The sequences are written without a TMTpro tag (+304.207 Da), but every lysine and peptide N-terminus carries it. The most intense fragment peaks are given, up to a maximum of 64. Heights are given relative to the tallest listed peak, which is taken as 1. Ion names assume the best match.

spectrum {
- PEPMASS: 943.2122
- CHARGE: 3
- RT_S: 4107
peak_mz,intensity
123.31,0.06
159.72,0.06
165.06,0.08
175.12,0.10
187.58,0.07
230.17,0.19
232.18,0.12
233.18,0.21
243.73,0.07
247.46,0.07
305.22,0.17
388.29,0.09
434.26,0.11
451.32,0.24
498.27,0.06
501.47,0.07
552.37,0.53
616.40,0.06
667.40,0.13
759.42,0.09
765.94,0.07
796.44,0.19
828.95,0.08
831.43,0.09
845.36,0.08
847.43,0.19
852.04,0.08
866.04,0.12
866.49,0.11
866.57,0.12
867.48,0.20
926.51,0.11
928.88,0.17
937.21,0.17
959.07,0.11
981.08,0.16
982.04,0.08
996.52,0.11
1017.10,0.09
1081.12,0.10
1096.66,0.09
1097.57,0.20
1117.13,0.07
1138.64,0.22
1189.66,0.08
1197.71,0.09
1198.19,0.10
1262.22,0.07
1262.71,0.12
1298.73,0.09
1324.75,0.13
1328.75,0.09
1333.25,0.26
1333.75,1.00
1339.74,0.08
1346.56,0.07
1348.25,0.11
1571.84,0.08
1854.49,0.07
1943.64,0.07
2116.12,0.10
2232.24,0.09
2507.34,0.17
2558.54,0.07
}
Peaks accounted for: 305.22 (whole tag) | 434.26 (b1) | 451.32 (y1) | 552.37 (y2) | 667.40 (y3) | 796.44 (y4) | 866.04 (b7²⁺) | 866.49 (y10²⁺) | 866.57 (b2) | 867.48 (y5) | 937.21 (precursor-H2O³⁺) | 981.08 (b9²⁺) | 996.52 (y6) | 1081.12 (b11²⁺) | 1096.66 (b4) | 1097.57 (y7) | 1138.64 (b12²⁺) | 1197.71 (b5)
Proposed peptide: EKTETTKTEAEDTK - 0.99
Mods: only the fixed ones | Calculated monoisotopic mass: 2826.5969 Da | Bond coverage: 11 of 13 | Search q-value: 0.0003 | Protein match: Neurofilament heavy polypeptide (Nefh, P19246) | Position in protein: 983-996 | Neutral mass: 2826.615 Da

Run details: Species of origin: Mus musculus. Recorded for this sample: run type: fraction series; material: hippocampus; fraction: 40. Cleaved with trypsin. Run on Orbitrap Exploris 480, fragmented with HCD.